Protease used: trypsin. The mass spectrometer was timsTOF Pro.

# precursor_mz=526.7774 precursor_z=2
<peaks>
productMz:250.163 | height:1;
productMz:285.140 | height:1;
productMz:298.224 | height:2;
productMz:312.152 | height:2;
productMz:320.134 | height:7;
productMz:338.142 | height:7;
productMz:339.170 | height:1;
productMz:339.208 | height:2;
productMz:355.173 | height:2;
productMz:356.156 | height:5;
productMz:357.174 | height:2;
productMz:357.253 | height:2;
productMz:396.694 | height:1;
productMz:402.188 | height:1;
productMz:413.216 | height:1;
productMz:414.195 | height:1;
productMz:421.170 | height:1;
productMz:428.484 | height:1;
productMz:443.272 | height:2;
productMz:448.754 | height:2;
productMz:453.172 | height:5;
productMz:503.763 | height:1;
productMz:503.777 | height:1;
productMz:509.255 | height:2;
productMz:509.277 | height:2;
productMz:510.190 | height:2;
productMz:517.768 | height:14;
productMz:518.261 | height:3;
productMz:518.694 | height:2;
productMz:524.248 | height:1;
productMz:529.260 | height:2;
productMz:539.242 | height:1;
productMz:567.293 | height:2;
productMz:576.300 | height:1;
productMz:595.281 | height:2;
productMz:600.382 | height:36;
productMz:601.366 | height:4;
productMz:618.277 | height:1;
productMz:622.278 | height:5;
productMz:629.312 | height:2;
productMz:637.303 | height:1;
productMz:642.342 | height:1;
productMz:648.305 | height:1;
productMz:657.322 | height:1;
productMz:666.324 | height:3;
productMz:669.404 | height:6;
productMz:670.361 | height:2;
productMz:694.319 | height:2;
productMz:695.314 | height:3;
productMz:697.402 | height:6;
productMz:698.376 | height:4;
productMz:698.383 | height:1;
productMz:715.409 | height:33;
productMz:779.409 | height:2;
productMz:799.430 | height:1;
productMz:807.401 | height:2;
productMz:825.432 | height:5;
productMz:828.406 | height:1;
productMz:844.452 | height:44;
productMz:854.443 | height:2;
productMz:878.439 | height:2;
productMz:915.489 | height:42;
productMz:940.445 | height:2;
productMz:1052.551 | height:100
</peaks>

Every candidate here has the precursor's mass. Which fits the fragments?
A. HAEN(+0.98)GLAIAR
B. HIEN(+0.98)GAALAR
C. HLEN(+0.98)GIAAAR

The answer is A.

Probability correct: 99%
Peak labels:
320.13 → b3-H2O
338.14 → b3
357.17 → internal N(+0.98)GLA
453.17 → b4
510.19 → b5
517.77 → prec-H2O^2+
518.26 → prec-NH3^2+
600.38 → y6
666.32 → a7
694.32 → b7
698.38 → y7-NH3
715.41 → y7
779.41 → a8
807.40 → b8
844.45 → y8
878.44 → b9
915.49 → y9
1052.55 → prec